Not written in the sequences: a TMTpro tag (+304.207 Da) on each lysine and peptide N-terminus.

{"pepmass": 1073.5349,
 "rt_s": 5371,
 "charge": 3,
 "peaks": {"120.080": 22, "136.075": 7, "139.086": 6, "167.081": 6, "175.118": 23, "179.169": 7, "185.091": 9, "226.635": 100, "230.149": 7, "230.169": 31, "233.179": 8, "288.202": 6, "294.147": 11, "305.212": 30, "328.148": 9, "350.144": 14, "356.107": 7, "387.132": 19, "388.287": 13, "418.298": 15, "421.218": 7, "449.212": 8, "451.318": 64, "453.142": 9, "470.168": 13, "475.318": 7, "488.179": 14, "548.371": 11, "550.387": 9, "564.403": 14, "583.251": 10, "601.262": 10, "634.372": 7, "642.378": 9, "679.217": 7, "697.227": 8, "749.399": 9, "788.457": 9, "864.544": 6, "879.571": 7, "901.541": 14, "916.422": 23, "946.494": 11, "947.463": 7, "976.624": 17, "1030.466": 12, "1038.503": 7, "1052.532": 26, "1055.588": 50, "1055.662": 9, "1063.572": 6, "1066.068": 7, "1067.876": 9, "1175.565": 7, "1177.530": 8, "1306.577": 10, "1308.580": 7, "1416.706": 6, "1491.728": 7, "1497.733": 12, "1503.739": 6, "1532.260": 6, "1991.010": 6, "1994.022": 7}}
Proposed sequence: ITDDM(+15.99)DQVELKEFNPNEQSWR (highly likely, 90%)
Chemical formula: C127[13C]14H218N32[15N]4O47S
Calculated mass: 3217.5847 Da
Mass error: -0.6 ppm
Share of listed intensity explained: 20%
Backbone bonds with an ion: 8 of 20
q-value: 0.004
Residues the ladder does not order: T2-D3, M5-K11, P15-W20
Matched peaks:
175.118 y1
916.422 y7
1030.466 y8
1177.530 y9
1306.577 y10
418.298 b1
634.372 b3
749.399 b4
947.463 b6-CH4SO
1416.706 b10-CH4SO
120.080 immonium F
305.212 whole tag

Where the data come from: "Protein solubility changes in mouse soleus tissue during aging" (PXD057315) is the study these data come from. Sample from Mus musculus. Sample conditions: run type: fraction series; material: soleus muscle; fraction: 54. The proteins were cleaved with trypsin. Note that the data were acquired on Orbitrap Exploris 480 with HCD fragmentation.